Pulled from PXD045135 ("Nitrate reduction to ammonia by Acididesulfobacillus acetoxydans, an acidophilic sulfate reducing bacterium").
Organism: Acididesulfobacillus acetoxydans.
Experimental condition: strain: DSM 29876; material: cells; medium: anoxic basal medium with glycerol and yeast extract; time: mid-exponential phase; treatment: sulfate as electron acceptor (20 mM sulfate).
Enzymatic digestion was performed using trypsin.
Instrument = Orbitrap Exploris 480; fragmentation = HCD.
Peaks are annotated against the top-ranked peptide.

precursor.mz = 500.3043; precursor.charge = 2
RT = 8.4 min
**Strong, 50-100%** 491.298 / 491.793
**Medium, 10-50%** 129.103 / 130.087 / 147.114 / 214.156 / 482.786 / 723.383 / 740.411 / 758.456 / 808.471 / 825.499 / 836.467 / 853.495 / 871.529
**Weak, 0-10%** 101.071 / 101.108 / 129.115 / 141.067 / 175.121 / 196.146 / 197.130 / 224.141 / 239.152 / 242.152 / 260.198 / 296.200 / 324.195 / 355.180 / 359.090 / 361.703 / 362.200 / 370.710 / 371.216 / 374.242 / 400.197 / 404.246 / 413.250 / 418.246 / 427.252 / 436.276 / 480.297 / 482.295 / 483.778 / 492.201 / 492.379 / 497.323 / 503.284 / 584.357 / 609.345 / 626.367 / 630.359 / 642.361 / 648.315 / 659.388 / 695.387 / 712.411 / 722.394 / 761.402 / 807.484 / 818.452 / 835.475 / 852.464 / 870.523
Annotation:
- 101.071: a1
- 101.108: imm(K)
- 129.103: y1-H2O
- 129.115: imm(R)
- 130.087: y1-NH3
- 147.114: y1
- 214.156: a2
- 224.141: b2-H2O
- 242.152: b2
- 260.198: y2
- 324.195: b3-NH3
- 361.703: b6-H2O++
- 362.200: b6-NH3++
- 370.710: b6++
- 371.216: y6-NH3++
- 374.242: y3
- 400.197: internal REN
- 418.246: b7-H2O++
- 427.252: b7++
- 436.276: y7++
- 480.297: b4-NH3
- 491.298: p-H2O++
- 491.793: p-NH3++
- 497.323: b4
- 503.284: y4
- 609.345: b5-NH3
- 626.367: b5
- 642.361: y5-NH3
- 659.388: y5
- 712.411: a6
- 722.394: b6-H2O
- 723.383: b6-NH3
- 740.411: b6
- 758.456: y6
- 825.499: a7
- 835.475: b7-H2O
- 836.467: b7-NH3
- 853.495: b7
Ranked matches:
1. QLVRENLK (secure)
Precursor mass error: +6.8 ppm; Intensity explained: 82%; Bond coverage: 7 of 7; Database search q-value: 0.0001; Stretches of unproven order: none